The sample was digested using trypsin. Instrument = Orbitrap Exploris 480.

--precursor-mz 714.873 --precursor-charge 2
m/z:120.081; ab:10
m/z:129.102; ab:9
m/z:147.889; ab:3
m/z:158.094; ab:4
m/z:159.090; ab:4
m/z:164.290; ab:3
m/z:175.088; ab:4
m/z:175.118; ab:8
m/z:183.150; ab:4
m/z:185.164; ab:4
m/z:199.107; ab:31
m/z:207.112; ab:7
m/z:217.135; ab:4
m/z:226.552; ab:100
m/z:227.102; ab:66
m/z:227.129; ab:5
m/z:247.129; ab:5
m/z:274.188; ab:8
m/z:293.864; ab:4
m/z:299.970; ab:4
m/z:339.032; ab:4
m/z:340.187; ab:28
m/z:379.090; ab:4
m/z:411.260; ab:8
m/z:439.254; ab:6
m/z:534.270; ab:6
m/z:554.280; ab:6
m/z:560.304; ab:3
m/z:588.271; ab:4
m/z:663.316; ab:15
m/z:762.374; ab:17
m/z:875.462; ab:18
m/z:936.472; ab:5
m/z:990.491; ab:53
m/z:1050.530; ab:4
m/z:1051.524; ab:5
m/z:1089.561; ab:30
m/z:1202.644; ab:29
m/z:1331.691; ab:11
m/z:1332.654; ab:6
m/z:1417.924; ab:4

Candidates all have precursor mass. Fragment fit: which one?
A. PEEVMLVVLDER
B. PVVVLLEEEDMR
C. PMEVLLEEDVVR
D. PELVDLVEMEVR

Answer: D (PELVDLVEMEVR). Matched b and y ions by option: 4 for A, 2 for B, 3 for C and 14 for D.

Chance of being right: 99%
Fragment matches:
mz,ion
227.10,b2
990.49,y8
199.11,a2
1089.56,y9
1202.64,y10
340.19,b3
875.46,y7
762.37,y6
663.32,y5
1331.69,y11
175.12,y1
274.19,y2
411.26,a4
554.28,b5
534.27,y4
439.25,b4
158.09,y1-NH3